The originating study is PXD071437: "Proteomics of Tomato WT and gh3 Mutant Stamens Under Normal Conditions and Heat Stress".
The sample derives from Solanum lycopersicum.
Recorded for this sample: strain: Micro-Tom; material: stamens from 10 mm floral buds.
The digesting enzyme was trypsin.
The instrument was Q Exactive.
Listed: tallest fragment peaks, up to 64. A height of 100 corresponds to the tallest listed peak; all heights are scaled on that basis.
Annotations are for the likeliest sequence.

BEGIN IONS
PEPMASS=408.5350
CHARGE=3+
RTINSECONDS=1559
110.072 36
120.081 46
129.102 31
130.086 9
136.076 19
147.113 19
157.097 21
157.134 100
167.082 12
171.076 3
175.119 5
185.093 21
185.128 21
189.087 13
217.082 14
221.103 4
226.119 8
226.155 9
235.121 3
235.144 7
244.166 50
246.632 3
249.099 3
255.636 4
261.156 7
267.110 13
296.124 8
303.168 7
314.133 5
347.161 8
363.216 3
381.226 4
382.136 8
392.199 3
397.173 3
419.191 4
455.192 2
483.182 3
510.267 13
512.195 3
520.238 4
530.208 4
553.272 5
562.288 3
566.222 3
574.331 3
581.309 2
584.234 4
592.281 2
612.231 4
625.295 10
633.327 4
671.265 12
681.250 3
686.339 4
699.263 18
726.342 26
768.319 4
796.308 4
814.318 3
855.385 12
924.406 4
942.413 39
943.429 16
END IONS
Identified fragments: y1 +K (147.113) | y2 +P (244.166) | y3 +H (381.226) | y4 +E (510.267) | y4^2 (255.636) | y5 +D (625.295) | y6 +T (726.342) | y7 +E (855.385) | y8 +S (942.413) | y9^2 +P (520.238) | y9^3 (347.161) | b2 +AL (185.128) | y1-18 (129.102) | y1-17 (130.086) | y2-18 (226.155) | y3-18 (363.216) | y4-18^2 (246.632) | y7-18^2 (419.191) | y8-18 (924.406) | a2 (157.134) | internal-PS-28 (157.097) | internal-PS-18 (167.082) | internal-PS (185.093) | internal-SE-28 (189.087) | internal-SE (217.082) | internal-HP (235.121) | internal-EH-18 (249.099) | internal-EH (267.110) | internal-PSE-18 (296.124) | internal-PSE (314.133) | internal-DEH (382.136) | internal-TDEH (483.182) | internal-PSETD (530.208) | Imm-H (110.072)
Candidates, best first: {"ALPSETDEHPK": "near certain"}
Precursor error: +0.2 ppm
Intensity explained: 72%
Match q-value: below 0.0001
Organism: Solanum lycopersicum
Order not fixed by the main ion series: A1-L2